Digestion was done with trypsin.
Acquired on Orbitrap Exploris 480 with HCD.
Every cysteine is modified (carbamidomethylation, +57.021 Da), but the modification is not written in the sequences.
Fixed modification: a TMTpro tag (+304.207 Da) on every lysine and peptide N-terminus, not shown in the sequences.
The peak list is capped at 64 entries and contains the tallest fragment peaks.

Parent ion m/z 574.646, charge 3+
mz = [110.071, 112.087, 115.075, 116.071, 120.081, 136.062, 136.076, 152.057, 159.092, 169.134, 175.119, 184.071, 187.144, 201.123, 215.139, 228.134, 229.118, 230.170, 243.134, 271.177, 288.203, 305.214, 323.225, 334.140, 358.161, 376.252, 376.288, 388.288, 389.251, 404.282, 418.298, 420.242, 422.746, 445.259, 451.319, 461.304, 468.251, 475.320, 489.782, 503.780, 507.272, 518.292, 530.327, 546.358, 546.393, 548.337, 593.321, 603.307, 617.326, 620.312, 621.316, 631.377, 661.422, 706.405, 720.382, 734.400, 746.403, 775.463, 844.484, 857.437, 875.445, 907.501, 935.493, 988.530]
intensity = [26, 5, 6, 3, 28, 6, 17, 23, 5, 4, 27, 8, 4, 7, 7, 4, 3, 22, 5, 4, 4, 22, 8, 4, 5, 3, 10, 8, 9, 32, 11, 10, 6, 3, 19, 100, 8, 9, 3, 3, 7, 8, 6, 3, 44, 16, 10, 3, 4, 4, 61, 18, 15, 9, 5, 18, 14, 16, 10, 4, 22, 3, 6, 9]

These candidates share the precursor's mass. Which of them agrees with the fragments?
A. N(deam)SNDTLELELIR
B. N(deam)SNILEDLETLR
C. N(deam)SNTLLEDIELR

Option B. Matching b and y ions: 6 for A, 12 for B and 6 for C.

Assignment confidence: firm, 99%
Peak assignments: b3 = 621.316 | y1 = 175.119 | whole tag = 305.214 | y7 = 875.445 | b4 = 734.400 | y5 = 631.377 | y6 = 746.403 | a3 = 593.321 | b1 = 420.242 | a4 = 706.405 | y8 = 988.530 | y3 = 389.251 | y4 = 518.292 | b2 = 507.272 | internal-LED = 358.161 | imm R-NH3 = 112.087 | y2-NH3 = 271.177 | y7-H2O = 857.437 | y2 = 288.203 | b3-H2O = 603.307